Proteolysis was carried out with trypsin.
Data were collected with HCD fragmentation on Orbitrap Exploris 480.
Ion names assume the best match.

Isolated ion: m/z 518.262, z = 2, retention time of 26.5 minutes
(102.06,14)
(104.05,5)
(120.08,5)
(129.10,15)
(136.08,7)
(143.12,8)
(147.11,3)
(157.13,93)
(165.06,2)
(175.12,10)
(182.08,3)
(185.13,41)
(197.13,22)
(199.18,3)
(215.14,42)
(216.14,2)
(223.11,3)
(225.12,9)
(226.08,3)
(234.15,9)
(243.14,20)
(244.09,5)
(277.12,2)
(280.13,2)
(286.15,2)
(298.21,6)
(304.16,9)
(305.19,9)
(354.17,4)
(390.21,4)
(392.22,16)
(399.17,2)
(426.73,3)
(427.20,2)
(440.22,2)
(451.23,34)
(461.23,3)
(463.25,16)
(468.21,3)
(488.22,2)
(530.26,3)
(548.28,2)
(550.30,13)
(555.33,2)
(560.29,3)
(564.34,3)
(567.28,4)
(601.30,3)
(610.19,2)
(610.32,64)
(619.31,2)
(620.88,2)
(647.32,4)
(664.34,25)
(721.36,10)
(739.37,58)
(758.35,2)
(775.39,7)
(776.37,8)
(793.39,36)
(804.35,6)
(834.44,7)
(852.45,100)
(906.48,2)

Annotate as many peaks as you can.
175.12 → y1
304.16 → y2
451.23 → y3
550.30 → y4
664.34 → y5
793.39 → y6
906.48 → y7
243.14 → b2
286.15 → y2-H2O
647.32 → y5-NH3
225.12 → b2-H2O
354.17 → b3-H2O
468.21 → b4-H2O
567.28 → b5-H2O
102.06 → a1
215.14 → a2
120.08 → Imm-F
216.14 → a2 iso1

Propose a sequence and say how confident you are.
{"ELENVFER": "99%"}
Probably mixed in: AILEFASASK (2+), giving y1 147.11, b2 185.13, y2 234.15, b3 298.21, y3 305.19, y4 392.22, y5 463.25, y6 610.32, y7 739.37, y8 852.45